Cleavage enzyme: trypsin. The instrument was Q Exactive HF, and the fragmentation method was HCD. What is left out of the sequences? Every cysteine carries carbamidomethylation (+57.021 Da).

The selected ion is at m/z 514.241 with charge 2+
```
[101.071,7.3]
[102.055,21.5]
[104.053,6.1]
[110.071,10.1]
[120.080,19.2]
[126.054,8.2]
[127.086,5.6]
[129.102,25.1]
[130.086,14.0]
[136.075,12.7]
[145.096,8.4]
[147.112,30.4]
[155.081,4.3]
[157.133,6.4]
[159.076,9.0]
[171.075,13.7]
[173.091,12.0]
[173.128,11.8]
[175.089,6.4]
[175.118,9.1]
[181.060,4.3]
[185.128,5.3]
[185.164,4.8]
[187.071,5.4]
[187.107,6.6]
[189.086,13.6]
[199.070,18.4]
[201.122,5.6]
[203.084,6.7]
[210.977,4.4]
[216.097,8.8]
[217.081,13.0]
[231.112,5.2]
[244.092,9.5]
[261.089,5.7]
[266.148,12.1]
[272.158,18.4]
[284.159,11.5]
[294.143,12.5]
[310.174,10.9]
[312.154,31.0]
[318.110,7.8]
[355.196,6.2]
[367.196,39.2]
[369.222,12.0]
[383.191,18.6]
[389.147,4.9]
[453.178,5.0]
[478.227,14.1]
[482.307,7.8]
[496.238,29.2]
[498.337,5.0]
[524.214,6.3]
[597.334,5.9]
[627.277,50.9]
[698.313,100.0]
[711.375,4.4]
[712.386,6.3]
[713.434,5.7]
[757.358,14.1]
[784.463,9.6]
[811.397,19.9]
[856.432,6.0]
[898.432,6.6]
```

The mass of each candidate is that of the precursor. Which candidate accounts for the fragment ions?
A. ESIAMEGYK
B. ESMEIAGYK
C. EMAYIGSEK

Chosen: A (ESIAMEGYK). b and y ions matched to peaks: 9 for A, 6 for B and 3 for C.

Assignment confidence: 0.99
Labelled peaks:
698.31 → y6+
627.28 → y5+
367.20 → y3+
312.15 → b3-H2O+
147.11 → y1+
496.24 → y4+
129.10 → y1-H2O+
102.06 → a1+
811.40 → y7+
383.19 → b4-H2O+
272.16 → int SIA
199.07 → b2-H2O+
478.23 → y4-H2O+
130.09 → y1-NH3+
189.09 → a2+
217.08 → b2+
136.08 → immonium Y
173.13 → int SI-CO
310.17 → y2+
159.08 → int EG-CO
318.11 → int MEG
203.08 → int AM
898.43 → y8+
157.13 → int IA-CO
175.09 → int AM-CO
104.05 → immonium M
261.09 → int ME
201.12 → int SI
187.07 → int EG
185.13 → int IA
389.15 → int AMEG